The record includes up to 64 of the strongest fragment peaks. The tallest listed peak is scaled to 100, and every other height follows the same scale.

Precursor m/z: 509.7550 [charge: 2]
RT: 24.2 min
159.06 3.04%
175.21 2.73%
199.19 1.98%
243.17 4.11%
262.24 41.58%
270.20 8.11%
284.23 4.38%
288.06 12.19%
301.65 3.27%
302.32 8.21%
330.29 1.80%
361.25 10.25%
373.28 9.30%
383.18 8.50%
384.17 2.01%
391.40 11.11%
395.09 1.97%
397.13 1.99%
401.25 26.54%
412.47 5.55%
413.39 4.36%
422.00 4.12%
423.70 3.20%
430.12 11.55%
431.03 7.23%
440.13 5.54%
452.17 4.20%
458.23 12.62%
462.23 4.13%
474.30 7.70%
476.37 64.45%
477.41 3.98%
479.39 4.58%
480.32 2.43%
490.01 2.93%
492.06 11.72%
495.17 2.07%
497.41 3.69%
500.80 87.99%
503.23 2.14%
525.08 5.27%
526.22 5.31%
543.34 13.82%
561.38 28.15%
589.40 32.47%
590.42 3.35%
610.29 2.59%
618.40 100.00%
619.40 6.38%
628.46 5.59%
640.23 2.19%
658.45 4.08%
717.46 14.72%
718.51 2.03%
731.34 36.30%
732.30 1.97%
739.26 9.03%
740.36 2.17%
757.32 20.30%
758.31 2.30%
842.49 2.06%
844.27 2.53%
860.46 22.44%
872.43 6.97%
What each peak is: 262.24 is y2 +DK, 391.40 is y3 +E, 561.38 is y5 +GL, 618.40 is y6 +G, 731.34 is y7 +L, 860.46 is y8 +E, 159.06 is b2 +AS, 288.06 is b3 +E, 401.25 is b4 +L, 458.23 is b5 +G, 628.46 is b7 +GL, 757.32 is b8 +E, 872.43 is b9 +D, 543.34 is y5-H2O, 842.49 is y8-H2O, 270.20 is b3-H2O, 383.18 is b4-H2O, 440.13 is b5-H2O, 497.41 is b6-H2O, 610.29 is b7-H2O, 739.26 is b8-H2O, 373.28 is a4 or y3-H2O, 500.80 is precursor-H2O++, 384.17 is b4-H2O iso1, 619.40 is y6 iso1, 732.30 is y7 iso1, 740.36 is b8-H2O iso1, 758.31 is b8 iso1
Assignment: ASELGGLEDK (confident)
Mods: none; Formula: C42H71N11O18; Precursor mass error: -2.4 ppm; Share of listed intensity explained: 66%; Cleavages seen: 7 of 9; Observed mass: 1017.495 Da

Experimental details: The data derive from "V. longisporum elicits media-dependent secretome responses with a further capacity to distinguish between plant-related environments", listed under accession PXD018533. Species of origin: Verticillium longisporum. Experimental condition: strain: Vl43; material: culture supernatant (exoproteome); medium: simulated xylem medium; time: 4 days in test medium after 4 days pre-culture. For digestion, trypsin was used. MS/MS on LTQ Orbitrap Velos, fragmentation by CID. Fragments were measured at unit resolution, so match them within 0.5 m/z.